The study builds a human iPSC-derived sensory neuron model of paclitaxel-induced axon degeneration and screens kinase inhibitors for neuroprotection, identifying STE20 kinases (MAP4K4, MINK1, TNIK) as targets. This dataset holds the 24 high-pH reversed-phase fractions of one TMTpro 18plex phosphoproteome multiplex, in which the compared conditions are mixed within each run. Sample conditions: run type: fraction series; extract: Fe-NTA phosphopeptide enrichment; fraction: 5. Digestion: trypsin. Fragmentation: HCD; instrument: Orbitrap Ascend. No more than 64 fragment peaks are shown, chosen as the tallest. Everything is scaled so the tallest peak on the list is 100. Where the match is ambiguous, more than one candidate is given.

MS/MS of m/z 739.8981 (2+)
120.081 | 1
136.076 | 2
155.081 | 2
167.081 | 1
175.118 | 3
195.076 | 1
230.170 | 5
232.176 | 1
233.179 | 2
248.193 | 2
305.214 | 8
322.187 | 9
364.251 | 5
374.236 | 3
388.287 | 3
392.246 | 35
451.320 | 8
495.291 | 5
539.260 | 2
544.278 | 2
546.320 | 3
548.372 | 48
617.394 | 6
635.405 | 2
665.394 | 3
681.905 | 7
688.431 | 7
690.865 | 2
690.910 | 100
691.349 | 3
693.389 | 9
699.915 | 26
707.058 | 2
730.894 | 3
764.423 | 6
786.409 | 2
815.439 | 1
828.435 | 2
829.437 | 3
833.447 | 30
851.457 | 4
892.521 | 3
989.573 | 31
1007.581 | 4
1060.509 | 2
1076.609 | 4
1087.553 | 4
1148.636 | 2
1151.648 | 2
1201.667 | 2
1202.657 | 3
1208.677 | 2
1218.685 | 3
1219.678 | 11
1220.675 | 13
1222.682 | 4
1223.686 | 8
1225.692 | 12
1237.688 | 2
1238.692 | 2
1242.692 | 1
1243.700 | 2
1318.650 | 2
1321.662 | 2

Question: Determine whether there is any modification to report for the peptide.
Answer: Yes. Present: a TMTpro tag on the N-terminus, phosphorylation on S6 and a TMTpro tag on K8.

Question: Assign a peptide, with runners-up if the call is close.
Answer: [+304.2071]-SPGFAS[+79.9663]PK[+304.2071]
P(correct): 99%

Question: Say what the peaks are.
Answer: 120.081 is immonium F; 155.081 is PG internal; 305.214 is whole tag; 364.251 is a1; 392.246 is b1; 451.320 is y1; 495.291 is y7-H3PO4++; 544.278 is y7++; 546.320 is b3; 548.372 is y2; 617.394 is y3-H3PO4; 665.394 is a4; 688.431 is y4-H3PO4; 690.910 is prec-H3PO4++; 693.389 is b4; 730.894 is prec-H2O++; 764.423 is b5; 786.409 is y4; 833.447 is b6-H3PO4; 892.521 is y6-H3PO4; 989.573 is y7-H3PO4; 1087.553 is y7

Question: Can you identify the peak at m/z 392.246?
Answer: That's b1 at m/z 392.246, in other words the first residue (S), charge 1+.

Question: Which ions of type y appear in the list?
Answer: y1, y2, y4 and y7.

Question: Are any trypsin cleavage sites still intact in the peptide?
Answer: None present.

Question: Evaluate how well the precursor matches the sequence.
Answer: The error is -0.7 ppm, given a calculated m/z of 739.8986.